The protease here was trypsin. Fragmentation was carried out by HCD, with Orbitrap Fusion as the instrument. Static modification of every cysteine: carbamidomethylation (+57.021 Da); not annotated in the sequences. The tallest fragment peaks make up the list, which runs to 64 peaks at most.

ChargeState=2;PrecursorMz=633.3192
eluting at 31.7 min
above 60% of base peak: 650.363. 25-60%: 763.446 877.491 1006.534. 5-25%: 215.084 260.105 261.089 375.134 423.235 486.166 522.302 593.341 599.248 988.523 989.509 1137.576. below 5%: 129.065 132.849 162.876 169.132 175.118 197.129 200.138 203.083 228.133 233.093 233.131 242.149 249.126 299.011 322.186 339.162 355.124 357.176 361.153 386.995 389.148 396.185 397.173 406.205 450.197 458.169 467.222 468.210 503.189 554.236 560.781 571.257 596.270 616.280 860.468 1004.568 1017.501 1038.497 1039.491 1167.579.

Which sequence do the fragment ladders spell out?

Taking the precursor at m/z 633.3192 with its charge of 2+, we get a neutral mass of 1264.624 Da.

With water plus a proton (19.018) as the starting point, the y ladder from the C-terminus reads:
y1 175.118: +156.100 = R
y2 322.186: +147.068 = F
y3 423.235: +101.049 = T
y4 522.302: +99.067 = V
y5 593.341: +71.039 = A
y6 650.363: +57.022 = G
y7 763.446: +113.083 = L/I
y8 877.491: +114.045 = N
y9 1006.534: +129.043 = E
y10 1137.576: +131.042 = M
From the last y ion up to MH+: 128.06 = a gap that fits Q, or A + G (order open)

b series from the N-terminal end, starting value H+ (1.007):
b? 129.065: +128.058 = a gap that fits Q, or A + G (order open)
b? 260.105: +131.040 = M
b? 389.148: +129.043 = E
b? 503.189: +114.041 = N
b? 616.280: +113.091 = L/I

Partial sequence: [128.058]MENLGAVTFR. Leu and Ile weigh the same, so both are written L.

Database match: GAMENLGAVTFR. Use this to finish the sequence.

- GA: calculated 128.059, observed 128.058
Peptide mass: 1264.623 Da (calculated).

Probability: 99%
Annotated peaks:
- b2, 129.065
- y1, 175.118
- int NL-CO, 200.138
- int AM, 203.083
- int NL, 228.133
- int LGA, 242.149
- b3, 260.105
- int ME, 261.089
- y2, 322.186
- int ENL, 357.176
- a4, 361.153
- int MEN, 375.134
- b4, 389.148
- y3-NH3, 406.205
- y3, 423.235
- b5-NH3, 486.166
- b5, 503.189
- y4, 522.302
- y10-NH3^2, 560.781
- y5, 593.341
- b6-NH3, 599.248
- b6, 616.280
- y6, 650.363
- y7, 763.446
- y8-NH3, 860.468
- y8, 877.491
- y9-H2O, 988.523
- y9-NH3, 989.509
- y9, 1006.534
- y10, 1137.576